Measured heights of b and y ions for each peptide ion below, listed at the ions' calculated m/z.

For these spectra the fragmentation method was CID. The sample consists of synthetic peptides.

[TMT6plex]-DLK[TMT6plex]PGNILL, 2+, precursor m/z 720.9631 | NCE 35
345.20	20	b1
456.80	1	b4++
458.28	5	b2
485.31	4	b5++
492.33	11	y7++
529.33	3	y5
542.33	73	b6++
598.87	100	b7++
626.39	15	y6
655.42	91	b8++
815.54	32	b3
983.65	6	y7
1083.66	3	b6
1096.73	14	y8
1196.74	2	b7

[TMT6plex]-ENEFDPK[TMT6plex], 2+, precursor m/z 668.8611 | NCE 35
359.21	2	b1
376.28	4	y1
473.33	100	y2
602.30	5	b3
735.42	2	y4
749.37	2	b4
864.39	99	b5
978.51	2	y6

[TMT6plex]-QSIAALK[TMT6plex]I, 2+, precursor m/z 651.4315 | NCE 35
358.23	24	b1
445.26	26	b2
489.36	26	y2
558.34	30	b3
585.88	100	b7++
602.44	21	y3
629.38	31	b4
673.48	30	y4
700.42	22	b5
744.52	54	y5
813.50	27	b6
857.60	20	y6
944.63	56	y7

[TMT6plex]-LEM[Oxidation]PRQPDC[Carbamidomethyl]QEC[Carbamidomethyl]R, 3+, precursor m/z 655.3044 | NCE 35
335.15	30	y2
472.30	10	b2
500.78	10	b6++
606.82	80	b8++
619.33	100	b3
624.76	20	y9++
752.28	40	y5
815.38	60	b11++
872.49	10	b5
964.36	10	y7

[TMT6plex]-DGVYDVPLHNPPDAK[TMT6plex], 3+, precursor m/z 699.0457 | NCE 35
330.20	3	y4++
345.20	3	b1
376.28	4	y1
378.73	18	y5++
435.75	3	y6++
447.31	18	y2
501.29	3	b3
504.28	7	y7++
560.82	12	y8++
562.34	12	y3
609.35	8	y9++
613.32	41	b9++
658.88	46	y10++
659.39	45	y4
664.35	2	b4
670.35	100	b10++
716.39	1	y11++
718.87	5	b11++
756.45	85	y5
767.40	2	b12++
779.38	52	b5
797.92	2	y12++
824.91	13	b13++
847.46	1	y13++
860.43	3	b14++
870.49	22	y6
875.97	3	y14++
878.45	21	b6
1007.55	1	y7
1088.58	18	b8
1225.64	2	b9
1339.68	4	b10

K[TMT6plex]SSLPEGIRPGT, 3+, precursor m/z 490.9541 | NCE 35
274.14	5	y3
323.21	4	b4++
371.74	4	b5++
413.72	100	y8++
430.24	3	y4
436.26	7	b6++
445.30	1	b2
464.77	6	b7++
470.27	2	y9++
521.31	7	b8++
532.33	4	b3
543.32	3	y5
599.36	22	b9++
600.35	8	y6
645.41	37	b4
647.89	1	b10++
729.39	2	y7
826.44	9	y8

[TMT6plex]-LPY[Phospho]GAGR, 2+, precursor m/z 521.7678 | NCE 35
175.12	6	y1
232.14	6	y2
303.18	2	y3
343.25	60	b1
350.64	4	y6++
360.20	2	y4
603.23	3	y5
683.34	6	b3
700.28	100	y6
740.36	6	b4
811.40	13	b5
868.42	15	b6

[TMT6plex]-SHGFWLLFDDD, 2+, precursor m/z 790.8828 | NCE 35
249.07	5	y2
317.20	2	b1
364.10	6	y3
422.72	39	b5++
454.26	8	b2
479.26	100	b6++
511.17	26	y4
609.34	22	b8++
624.25	22	y5
632.79	6	y10++
658.35	39	b4
666.85	57	b9++
724.36	77	b10++
737.34	27	y6
844.43	38	b5
923.41	14	y7
957.51	73	b6
1070.48	75	y8
1127.50	4	y9
1217.67	5	b8
1264.56	2	y10
1332.69	2	b9

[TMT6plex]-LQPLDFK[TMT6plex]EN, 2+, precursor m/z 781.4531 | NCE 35
343.25	46	b1
471.31	84	b2
546.30	1	y7++
568.37	3	b3
610.33	3	y8++
619.36	10	y3
650.91	18	b7++
681.45	11	b4
715.43	92	b8++
766.43	75	y4
796.48	100	b5
881.46	11	y5
943.55	5	b6
994.54	3	y6
1091.59	77	y7
1219.65	11	y8

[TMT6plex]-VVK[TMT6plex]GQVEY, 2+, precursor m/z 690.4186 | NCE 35
329.24	12	b1
421.80	6	b4++
428.31	6	b2
485.83	67	b5++
526.30	2	y7++
535.36	50	b6++
599.88	100	b7++
785.56	4	b3
842.59	2	b4
952.53	12	y6
970.64	5	b5
1051.60	22	y7
1069.71	3	b6

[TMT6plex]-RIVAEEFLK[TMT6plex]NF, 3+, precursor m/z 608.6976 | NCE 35
280.13	7	y2
299.72	7	b3++
335.23	7	b4++
386.27	22	b1
399.76	41	b5++
464.28	100	b6++
537.81	56	b7++
578.32	4	y7++
594.35	59	b8++
598.42	4	b3
637.39	67	y3
669.46	4	b4
750.47	37	y4
772.98	52	b9++
798.50	11	b5
830.00	11	b10++
897.54	26	y5
927.55	19	b6
1026.58	11	y6
1074.61	11	b7

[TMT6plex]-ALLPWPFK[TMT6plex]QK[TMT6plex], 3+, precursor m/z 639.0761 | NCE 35
301.21	11	b1
376.28	15	y1
414.29	28	b2
431.30	6	y3++
504.33	12	y2
527.38	54	b3
553.36	52	y5++
624.43	12	b4
646.40	4	y6++
694.93	100	y7++
706.45	12	b8++
751.47	22	y8++
770.48	11	b9++
808.01	13	y9++
810.51	16	b5
861.59	6	y3
1008.66	3	y4
1054.63	1	b7
1105.71	13	y5
1388.85	5	y7

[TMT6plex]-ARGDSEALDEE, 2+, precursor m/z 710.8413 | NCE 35
301.21	2	b1
358.70	3	b5++
392.13	5	y3
423.22	7	b6++
457.31	10	b2
458.74	10	b7++
505.21	2	y4
515.28	10	b8++
572.79	100	b9++
576.25	3	y5
629.36	38	b4
637.31	34	b10++
792.33	5	y7
845.43	5	b6
916.47	5	b7
964.37	2	y9
1029.55	7	b8
1144.58	5	b9